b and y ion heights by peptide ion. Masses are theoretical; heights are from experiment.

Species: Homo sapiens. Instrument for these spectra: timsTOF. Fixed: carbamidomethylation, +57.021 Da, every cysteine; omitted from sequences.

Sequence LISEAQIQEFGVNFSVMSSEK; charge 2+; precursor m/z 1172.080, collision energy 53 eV
314.207 880 b3
443.250 541 b4
450.219 440 y4
581.260 898 y5
642.346 651 b6
680.328 614 y6
755.430 999 b7
767.360 467 y7
883.488 660 b8
914.429 174 y8
1012.531 220 b9
1028.472 238 y9
1159.599 82 b10
1184.562 183 y11
1460.673 211 y13

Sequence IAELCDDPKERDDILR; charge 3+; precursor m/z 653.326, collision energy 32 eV
314.171 773 b3
427.255 286 b4
571.320 566 y9++
628.833 859 y10++
686.347 493 y11++
766.362 999 y12++
817.340 213 b7
822.904 659 y13++
887.425 333 y14++
922.944 579 y15++

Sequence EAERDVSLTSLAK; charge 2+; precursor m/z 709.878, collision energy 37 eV
218.150 827 y2
418.266 999 y4
486.231 804 b4
601.258 241 b5
632.398 436 y6
787.358 620 b7
900.442 528 b8
933.525 539 y9
1088.522 976 b10
1201.606 287 b11

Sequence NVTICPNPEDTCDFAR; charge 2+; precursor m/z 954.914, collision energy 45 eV
315.166 463 b3
393.224 778 y3
428.250 673 b4
508.251 999 y4
588.281 778 b5
668.282 768 y5
799.377 95 b7
884.357 273 y7
1013.399 442 y8
1110.452 831 y9
1321.548 421 y11
1481.578 389 y12

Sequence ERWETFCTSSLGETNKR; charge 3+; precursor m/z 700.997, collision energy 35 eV
417.257 367 y3
472.230 762 b3
518.305 395 y4
546.786 467 y10++
601.273 597 b4
626.801 726 y11++
700.335 776 y12++
702.321 309 b5
704.369 999 y6
815.380 582 y14++
817.453 237 y7
849.389 237 b6
904.485 496 y8
991.517 72 y9
1092.564 208 y10